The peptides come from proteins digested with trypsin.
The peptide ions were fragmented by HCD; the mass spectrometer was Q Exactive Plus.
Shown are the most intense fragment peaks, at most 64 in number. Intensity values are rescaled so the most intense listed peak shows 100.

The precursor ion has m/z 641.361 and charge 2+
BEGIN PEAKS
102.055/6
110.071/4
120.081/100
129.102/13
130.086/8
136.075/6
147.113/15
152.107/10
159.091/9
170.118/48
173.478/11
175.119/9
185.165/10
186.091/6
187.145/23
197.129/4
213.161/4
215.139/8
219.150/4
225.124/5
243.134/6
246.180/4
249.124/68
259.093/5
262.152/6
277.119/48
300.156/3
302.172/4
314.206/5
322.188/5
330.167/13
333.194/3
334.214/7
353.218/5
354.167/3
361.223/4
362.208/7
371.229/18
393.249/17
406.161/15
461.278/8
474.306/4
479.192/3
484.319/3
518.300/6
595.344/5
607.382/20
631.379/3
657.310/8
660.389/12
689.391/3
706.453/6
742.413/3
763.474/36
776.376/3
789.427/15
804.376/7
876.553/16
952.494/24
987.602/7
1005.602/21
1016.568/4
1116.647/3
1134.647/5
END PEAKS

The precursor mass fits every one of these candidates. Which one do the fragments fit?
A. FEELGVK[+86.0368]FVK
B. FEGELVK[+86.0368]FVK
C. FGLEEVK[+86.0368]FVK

Choice A, FEELGVK[+86.0368]FVK.

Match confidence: very likely
Labelled peaks:
ion	m/z
imm F	120.081
a2	249.124
b2	277.119
y6	763.474
y8	1005.602
y4	607.382
internal GVK[+86.0368]	371.229
y3	393.249
y7	876.553
y1	147.113
b3	406.161
y1-H2O	129.102
internal EL-CO	215.139
y1-NH3	130.086
internal VK[+86.0368]F	461.278
internal K[+86.0368]F	362.208
internal K[+86.0368]F-CO	334.214
imm E	102.055
y5	706.453
internal EL	243.134
internal GVK[+86.0368]F	518.300
y9	1134.647
internal EE	259.093
internal VK[+86.0368]	314.206
internal EL-H2O	225.124
y2	246.180
internal ELG	300.156